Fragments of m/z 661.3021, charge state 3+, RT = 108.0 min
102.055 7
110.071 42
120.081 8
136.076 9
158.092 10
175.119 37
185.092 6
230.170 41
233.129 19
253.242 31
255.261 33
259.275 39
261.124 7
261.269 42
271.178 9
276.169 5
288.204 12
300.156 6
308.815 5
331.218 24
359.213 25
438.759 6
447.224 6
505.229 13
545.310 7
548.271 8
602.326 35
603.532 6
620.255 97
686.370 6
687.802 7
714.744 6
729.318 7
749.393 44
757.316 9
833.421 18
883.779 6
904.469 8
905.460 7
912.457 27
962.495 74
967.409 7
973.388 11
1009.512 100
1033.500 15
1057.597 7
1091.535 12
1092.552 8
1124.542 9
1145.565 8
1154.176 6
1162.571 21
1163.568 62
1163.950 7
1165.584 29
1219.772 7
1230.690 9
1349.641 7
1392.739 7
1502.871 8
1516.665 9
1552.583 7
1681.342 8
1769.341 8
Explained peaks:
m/z 175.12: y1+ +R
m/z 545.31: y5+
m/z 602.33: y6+ +G
m/z 749.39: y7+ +F
m/z 912.46: y8+ +Y
m/z 1009.51: y9+ +P
m/z 1124.54: y10+ +D
m/z 505.23: b2+ +[TMT6plex]-C[Carbamidomethyl]D
m/z 620.26: b3+ +D
m/z 757.32: b4+ +H
m/z 973.39: b6+ +TD
m/z 158.09: y1-NH3+
m/z 729.32: a4+
m/z 300.16: internal GLE
m/z 447.22: internal FGLE
m/z 102.06: Imm-E
m/z 110.07: Imm-H
m/z 120.08: Imm-F
m/z 136.08: Imm-Y
m/z 230.17: whole tag
Rank 1: [TMT6plex]-C[Carbamidomethyl]DDHTDPYFGLEAGR, probability 99%
PTMs: a TMT 6/10/11-plex tag on the N-terminus and carbamidomethylation on C1
Monoisotopic mass: 1980.8839 Da
Precursor mass error: +0.3 ppm
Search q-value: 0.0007
Source protein: Laminin, beta 1 (MGAL_10B068290, A0A8B6D042)
Position in protein: 407-421
Organism: Mytilus galloprovincialis
Residues the ladder does not order: C1-D2, L11-G14

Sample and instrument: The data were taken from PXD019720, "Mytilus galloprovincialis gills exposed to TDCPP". Biological source: Mytilus galloprovincialis. Proteins were cut into peptides with trypsin. Measured on LTQ Orbitrap Elite.